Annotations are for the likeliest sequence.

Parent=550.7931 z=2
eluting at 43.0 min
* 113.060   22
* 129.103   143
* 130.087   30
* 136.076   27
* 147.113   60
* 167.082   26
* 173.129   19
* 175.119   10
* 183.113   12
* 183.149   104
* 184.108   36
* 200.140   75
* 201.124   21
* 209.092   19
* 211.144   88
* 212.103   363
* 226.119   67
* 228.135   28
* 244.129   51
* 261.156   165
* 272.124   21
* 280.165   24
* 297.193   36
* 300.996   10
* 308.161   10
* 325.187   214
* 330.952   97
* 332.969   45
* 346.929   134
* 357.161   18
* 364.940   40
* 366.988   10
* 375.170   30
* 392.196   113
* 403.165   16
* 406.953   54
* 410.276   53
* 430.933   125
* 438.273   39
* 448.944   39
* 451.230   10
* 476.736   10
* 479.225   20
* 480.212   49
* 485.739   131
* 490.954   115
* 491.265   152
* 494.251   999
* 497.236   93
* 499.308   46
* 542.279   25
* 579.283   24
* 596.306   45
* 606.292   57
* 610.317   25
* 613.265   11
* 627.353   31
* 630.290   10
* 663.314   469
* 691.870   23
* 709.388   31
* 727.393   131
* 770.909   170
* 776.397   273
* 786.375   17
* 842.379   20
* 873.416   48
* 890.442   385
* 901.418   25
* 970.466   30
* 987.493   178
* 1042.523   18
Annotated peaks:
147.113 → y1
261.156 → y2
392.196 → y3
491.265 → y4
606.292 → y5
663.314 → y6
776.397 → y7
890.442 → y8
987.493 → y9
494.251 → y9 2+
211.144 → b2
325.187 → b3
438.273 → b4
610.317 → b6
709.388 → b7
129.103 → y1-H2O
130.087 → y1-NH3
244.129 → y2-NH3
375.170 → y3-NH3
873.416 → y8-NH3
970.466 → y9-NH3
485.739 → y9-NH3 2+
308.161 → b3-NH3
183.149 → a2
297.193 → a3
410.276 → a4
542.279 → precursor-NH3 2+
184.108 → PN-CO internal
200.140 → NI-CO internal
212.103 → PN internal
228.135 → NI internal
272.124 → GN(deam)V internal
403.165 → GN(deam)VM internal
497.236 → PNIGN(deam) internal
596.306 → PNIGN(deam)V internal
Candidate sequences:
1. IPNIGN(deam)VMNK (confident)
Mods: deamidation on N6; Molecular formula: C47H81N13O15S; Error: +1.9 ppm; Matched intensity: 75%; From protein: Cyclin-dependent kinase-like 5 (CDKL5, O76039); Position in protein: 3-12; Measured neutral mass: 1099.572 Da; Order not fixed by the main ion series: none

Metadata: The sample was taken from Homo sapiens. Protein cleavage by trypsin. The data were collected using HCD fragmentation.